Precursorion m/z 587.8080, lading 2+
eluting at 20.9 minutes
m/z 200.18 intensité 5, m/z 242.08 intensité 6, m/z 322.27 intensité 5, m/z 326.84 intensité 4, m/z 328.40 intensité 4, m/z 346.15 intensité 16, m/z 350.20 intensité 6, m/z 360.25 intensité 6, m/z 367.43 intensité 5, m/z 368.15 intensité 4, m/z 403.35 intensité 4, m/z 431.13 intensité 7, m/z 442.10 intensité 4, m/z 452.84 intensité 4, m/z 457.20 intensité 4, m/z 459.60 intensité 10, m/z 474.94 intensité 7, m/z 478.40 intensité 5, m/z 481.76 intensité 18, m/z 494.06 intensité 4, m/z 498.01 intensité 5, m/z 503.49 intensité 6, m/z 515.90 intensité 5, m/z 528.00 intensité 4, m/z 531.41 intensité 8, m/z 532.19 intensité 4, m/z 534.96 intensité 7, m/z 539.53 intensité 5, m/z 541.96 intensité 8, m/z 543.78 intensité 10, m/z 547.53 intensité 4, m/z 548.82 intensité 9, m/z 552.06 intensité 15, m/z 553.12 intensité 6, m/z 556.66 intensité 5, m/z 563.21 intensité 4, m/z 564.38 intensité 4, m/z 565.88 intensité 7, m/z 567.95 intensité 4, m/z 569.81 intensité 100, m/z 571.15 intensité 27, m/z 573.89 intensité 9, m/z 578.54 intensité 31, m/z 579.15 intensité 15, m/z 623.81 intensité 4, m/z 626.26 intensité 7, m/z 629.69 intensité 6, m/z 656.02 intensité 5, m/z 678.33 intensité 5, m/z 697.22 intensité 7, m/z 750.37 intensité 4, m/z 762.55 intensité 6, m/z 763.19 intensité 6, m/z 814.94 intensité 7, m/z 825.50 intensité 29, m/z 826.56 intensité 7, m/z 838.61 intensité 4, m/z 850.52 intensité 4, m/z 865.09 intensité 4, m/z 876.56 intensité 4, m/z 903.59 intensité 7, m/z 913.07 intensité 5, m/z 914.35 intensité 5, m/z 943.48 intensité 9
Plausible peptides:
- IVHGAAEHQGR | confident, 99%
Mods: none | Theoretical neutral mass: 1173.6003 Da | Mass error: +1.0 ppm | Intensity explained: 25% | Bonds covered: 7 of 10 | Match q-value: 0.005 | Protein match: Lysophospholipase (H641_07095, U1F8Y5) | Location: 83-93 | Measured neutral mass: 1173.601 Da | Cleavage: one end was not made by the enzyme
Peak labels: 322.27: a3, 350.20: b3, 360.25: y3, 481.76: y9++, 531.41: y10++ or b6-H2O, 578.54: prec-H2O++, 626.26: y5, 678.33: b7, 697.22: y6, 750.37: y7-H2O, 825.50: y8, 826.56: y8 isotope, 943.48: b9

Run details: The sample originates from Cutibacterium granulosum DSM 20700. Digestion was done with trypsin. The mass spectrometer used was Orbitrap Fusion Lumos, with CID as the fragmentation method. The fragment scans are low resolution (about ±0.5 m/z).